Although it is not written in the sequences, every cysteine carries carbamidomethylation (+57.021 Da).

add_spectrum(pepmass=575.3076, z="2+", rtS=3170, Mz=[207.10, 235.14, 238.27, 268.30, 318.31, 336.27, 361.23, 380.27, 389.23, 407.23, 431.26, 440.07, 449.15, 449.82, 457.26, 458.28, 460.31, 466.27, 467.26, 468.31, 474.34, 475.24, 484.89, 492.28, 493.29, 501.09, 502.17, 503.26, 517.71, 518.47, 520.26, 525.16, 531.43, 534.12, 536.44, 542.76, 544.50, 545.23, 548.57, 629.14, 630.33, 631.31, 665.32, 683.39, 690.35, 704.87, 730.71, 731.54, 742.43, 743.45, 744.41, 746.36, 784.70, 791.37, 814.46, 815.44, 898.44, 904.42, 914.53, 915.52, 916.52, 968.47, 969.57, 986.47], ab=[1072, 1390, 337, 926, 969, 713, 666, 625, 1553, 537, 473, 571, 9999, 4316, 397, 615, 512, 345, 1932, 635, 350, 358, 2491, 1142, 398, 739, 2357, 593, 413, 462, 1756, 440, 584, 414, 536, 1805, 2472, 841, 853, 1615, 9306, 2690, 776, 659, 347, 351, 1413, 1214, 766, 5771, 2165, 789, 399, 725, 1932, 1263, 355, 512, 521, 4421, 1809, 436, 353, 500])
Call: YATALYSAASK(+4.03)
Match confidence: 99%
Modifications: a SILAC label on K11
Elemental formula: C52H76[2H]4N12O17
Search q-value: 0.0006
Protein's organism: Homo sapiens
Observed mass: 1148.601 Da
Residues the ladder does not order: S10-K11
Matched peaks: 207.10 = a2, 235.14 = b2, 238.27 = y2, 336.27 = b3, 380.27 = y4, 389.23 = b4-H2O, 407.23 = b4, 458.28 = y9^2, 467.26 = y5, 468.31 = y5 iso1, 484.89 = y10-H2O^2, 492.28 = a5, 520.26 = b5, 630.33 = y6, 631.31 = y6 iso1, 665.32 = b6-H2O, 683.39 = b6, 743.45 = y7, 744.41 = y7 iso1, 814.46 = y8, 815.44 = y8 iso1, 898.44 = y9-NH3, 915.52 = y9, 916.52 = y9 iso1, 968.47 = y10-H2O, 986.47 = y10

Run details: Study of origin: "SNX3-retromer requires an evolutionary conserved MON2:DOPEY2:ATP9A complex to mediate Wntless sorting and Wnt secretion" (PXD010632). Sample organism: Homo sapiens. The peptides come from proteins digested with trypsin. Acquisition details: instrument LTQ Orbitrap Velos, fragmentation CID. Low-resolution MS/MS; allow 0.5 m/z on fragment masses.